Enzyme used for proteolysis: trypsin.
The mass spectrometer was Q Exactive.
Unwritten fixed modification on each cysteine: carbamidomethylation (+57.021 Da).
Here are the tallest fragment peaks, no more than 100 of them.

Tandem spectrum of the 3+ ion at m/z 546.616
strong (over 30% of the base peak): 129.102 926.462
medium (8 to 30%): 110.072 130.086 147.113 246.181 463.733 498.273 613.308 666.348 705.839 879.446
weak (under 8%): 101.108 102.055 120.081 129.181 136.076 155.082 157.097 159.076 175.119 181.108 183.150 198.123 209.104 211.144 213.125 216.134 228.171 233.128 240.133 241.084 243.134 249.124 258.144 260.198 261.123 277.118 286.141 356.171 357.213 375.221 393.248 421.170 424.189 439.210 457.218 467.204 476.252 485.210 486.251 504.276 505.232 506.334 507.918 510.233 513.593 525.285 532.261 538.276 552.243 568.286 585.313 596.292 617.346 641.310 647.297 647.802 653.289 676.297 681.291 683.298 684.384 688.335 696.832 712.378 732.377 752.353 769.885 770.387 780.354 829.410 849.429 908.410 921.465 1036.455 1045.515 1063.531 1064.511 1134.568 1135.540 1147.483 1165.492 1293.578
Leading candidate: VKEFAHPYYQEVK
Conf.: high, 99%
PTMs: none
Elemental formula: C78H112N18O21
Monoisotopic mass: 1636.8249 Da
Explained intensity: 77%
Bonds covered: 12 of 12
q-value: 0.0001
From protein: Uncharacterized protein (SHCRBa_184_K13_R_80, A0A059Q280)
Position in protein: 320-332
Observed mass: 1636.826 Da
Explained peaks: 101.11 Imm-K; 102.06 Imm-E; 110.07 Imm-H; 120.08 Imm-F; 129.10 y1-H2O; 130.09 y1-NH3; 136.08 Imm-Y; 147.11 y1; 181.11 int AH-CO; 209.10 int AH; 211.14 b2-NH3; 228.17 b2; 233.13 int PY-CO; 240.13 int KE-H2O; 246.18 y2; 249.12 int EF-CO; 258.14 int KE; 261.12 int PY; 277.12 int EF; 356.17 int FAH; 357.21 b3; 375.22 y3; 421.17 int YQE; 424.19 int PYY; 463.73 y7++; 476.25 int KEFA; 486.25 y4-NH3; 504.28 b4; 513.59 y12+++; 532.26 y8++; 552.24 int PYYQ; 568.29 b9++; 641.31 y10++; 666.35 y5; 681.29 int PYYQE; 684.38 a6; 696.83 b11++; 705.84 y11++; 712.38 b6; 769.89 y12++; 770.39 y12++ isotope; 780.35 int PYYQEV; 829.41 y6; 926.46 y7; 1045.52 y8-H2O; 1063.53 y8; 1134.57 y9